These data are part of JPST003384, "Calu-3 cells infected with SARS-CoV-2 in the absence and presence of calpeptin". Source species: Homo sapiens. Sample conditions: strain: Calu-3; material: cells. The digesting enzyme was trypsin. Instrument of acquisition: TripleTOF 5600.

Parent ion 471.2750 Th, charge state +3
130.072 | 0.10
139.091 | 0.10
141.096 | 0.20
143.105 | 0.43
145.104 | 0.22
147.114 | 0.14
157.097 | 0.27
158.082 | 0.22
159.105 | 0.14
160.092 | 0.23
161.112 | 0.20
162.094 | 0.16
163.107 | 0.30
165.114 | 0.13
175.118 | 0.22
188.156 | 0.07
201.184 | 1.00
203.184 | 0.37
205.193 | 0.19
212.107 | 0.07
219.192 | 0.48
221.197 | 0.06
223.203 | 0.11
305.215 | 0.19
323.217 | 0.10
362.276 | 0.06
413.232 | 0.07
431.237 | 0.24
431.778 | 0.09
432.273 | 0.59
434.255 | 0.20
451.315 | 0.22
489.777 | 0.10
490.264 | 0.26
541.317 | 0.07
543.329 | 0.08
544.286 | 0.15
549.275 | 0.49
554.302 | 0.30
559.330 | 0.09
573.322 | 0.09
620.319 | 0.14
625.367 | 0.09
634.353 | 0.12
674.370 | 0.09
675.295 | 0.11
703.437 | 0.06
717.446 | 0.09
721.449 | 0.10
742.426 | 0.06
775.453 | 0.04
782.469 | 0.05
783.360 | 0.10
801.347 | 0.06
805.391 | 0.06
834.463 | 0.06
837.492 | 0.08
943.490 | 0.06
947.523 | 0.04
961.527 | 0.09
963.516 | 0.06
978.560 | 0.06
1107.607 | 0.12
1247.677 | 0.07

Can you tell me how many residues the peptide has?
7 residues.

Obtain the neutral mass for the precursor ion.
The neutral mass is 1410.803 Da, from (m/z − 1.00728) × 3.

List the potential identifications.
- (itraq8)-EDAANRK(itraq8): 99%

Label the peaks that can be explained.
432.273 y5 2+
434.255 b1
451.315 y1
489.777 y6 2+
549.275 b2
620.319 b3
721.449 y3
775.453 y4-NH3
805.391 b5
943.490 b6-H2O
961.527 y6-NH3
978.560 y6

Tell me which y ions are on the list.
y1, y3, y5 and y6.

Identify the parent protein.
Gelsolin (GSN, P06396), residues 290 to 296 (other genes whose proteins hold it: 1).

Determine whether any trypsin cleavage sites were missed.
After R6; 1 in total.

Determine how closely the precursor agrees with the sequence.
The calculated value is m/z 471.2753, and the resulting error is -0.6 ppm.